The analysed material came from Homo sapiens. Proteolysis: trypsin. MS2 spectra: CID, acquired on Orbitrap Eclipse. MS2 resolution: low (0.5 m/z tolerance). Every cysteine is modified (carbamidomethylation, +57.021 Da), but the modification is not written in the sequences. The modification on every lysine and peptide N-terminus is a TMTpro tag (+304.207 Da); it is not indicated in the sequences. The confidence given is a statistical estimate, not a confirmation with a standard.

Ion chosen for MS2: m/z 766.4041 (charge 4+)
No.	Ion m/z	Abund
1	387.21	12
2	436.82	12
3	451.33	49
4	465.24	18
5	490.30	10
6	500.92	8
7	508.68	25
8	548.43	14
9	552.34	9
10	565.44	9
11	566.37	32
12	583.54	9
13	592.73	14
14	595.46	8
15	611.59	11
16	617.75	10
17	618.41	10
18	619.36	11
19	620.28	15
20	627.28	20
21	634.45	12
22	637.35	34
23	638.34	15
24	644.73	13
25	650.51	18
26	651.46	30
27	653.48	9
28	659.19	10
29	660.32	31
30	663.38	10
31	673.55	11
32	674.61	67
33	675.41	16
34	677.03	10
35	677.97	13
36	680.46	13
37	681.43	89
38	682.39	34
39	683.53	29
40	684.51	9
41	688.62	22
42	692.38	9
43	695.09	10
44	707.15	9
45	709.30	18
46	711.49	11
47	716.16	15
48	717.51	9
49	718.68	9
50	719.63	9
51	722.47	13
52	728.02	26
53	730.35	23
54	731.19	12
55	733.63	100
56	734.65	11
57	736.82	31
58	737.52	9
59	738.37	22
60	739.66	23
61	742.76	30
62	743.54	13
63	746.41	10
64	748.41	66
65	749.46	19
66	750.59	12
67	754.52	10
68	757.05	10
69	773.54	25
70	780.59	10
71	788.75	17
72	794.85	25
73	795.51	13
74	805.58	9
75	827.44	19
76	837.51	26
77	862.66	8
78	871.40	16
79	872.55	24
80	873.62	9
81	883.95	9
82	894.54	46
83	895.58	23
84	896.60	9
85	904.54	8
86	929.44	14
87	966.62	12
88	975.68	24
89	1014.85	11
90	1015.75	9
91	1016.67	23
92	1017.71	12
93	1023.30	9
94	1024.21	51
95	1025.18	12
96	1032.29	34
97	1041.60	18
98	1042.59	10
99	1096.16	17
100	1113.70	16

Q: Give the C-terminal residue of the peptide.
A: Lysine [K].

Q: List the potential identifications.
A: LELLVGSPASCM[+15.9949]ELELYGVDDK (prob. 0.99)

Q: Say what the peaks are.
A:
* 451.33 = y1
* 566.37 = y2
* 660.32 = b3
* 663.38 = y3-H2O
* 681.43 = y3
* 682.39 = y3 iso1
* 773.54 = b4
* 837.51 = y5
* 872.55 = b5
* 873.62 = b5 iso1
* 975.68 = y14²⁺ or b15²⁺
* 1016.67 = b7
* 1017.71 = b7 iso1
* 1024.21 = y15²⁺
* 1032.29 = b16²⁺
* 1096.16 = y17²⁺

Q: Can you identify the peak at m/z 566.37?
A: The identity of the m/z 566.37 peak is y2: the last 2 residues (DK), charge 1+.

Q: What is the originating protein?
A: Tubulin-folding cofactor B (TBCB, Q99426), residues 41 to 62.

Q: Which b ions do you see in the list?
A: b3, b4, b5, b7 and b16.

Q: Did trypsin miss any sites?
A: Zero missed sites.